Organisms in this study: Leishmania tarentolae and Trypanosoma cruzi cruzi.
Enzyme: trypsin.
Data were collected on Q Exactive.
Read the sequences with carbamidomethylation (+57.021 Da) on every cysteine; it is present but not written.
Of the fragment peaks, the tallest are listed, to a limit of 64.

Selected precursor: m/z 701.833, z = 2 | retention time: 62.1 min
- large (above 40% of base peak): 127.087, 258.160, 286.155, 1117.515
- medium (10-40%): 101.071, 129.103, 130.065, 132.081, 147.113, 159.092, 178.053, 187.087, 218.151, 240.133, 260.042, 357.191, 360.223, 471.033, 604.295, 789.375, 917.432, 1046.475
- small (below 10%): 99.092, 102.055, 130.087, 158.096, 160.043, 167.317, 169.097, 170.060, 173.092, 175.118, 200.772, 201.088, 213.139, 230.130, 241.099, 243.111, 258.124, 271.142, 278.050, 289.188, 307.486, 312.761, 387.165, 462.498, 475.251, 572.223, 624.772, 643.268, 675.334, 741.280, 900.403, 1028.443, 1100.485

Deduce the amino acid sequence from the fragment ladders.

From precursor m/z 701.833 and charge 2+, the neutral mass comes to 1401.651 Da.

y series, read from the C-terminus, beginning at water plus a proton (19.018):
y1 147.113: +128.095 = K
y2 218.151: +71.038 = A
y3 289.188: +71.037 = A
y4 360.223: +71.035 = A
y5 475.251: +115.028 = D
y6 604.295: +129.044 = E
y7 675.334: +71.039 = A
y8 789.375: +114.041 = N
y9 917.432: +128.057 = Q
y10 1046.475: +129.043 = E
y11 1117.515: +71.040 = A
The last y ion falls 285.14 short of MH+, which corresponds to a gap (could be E + R, or V + W, in either order)

For the b series, read from the N-terminus and start from a proton (1.007):
b2 286.155: +285.148 = a gap (could be E + R, or V + W, in either order)
b3 357.191: +71.036 = A

That gives {285.148}AEQNAEDAAAK; these steps do not settle the rest.

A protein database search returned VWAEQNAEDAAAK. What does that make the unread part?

285.148 Da is VW, whose residues add up to 285.148.
Calculated mass 1401.652 Da; observed 1401.651 Da.

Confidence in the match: 0.99
Identified fragments: 101.071 (Q immonium); 102.055 (E immonium); 129.103 (y1-H2O+); 130.087 (y1-NH3+); 147.113 (y1+); 159.092 (W immonium); 173.092 (int. AE-CO); 201.088 (int. AE); 218.151 (y2+); 230.130 (int. WA-CO); 243.111 (int. QN); 258.124 (int. WA); 258.160 (a2+); 286.155 (b2+); 289.188 (y3+); 357.191 (b3+); 360.223 (y4+); 387.165 (int. WAE); 475.251 (y5+); 604.295 (y6+); 675.334 (y7+); 789.375 (y8+); 900.403 (y9-NH3+); 917.432 (y9+); 1046.475 (y10+); 1100.485 (y11-NH3+); 1117.515 (y11+)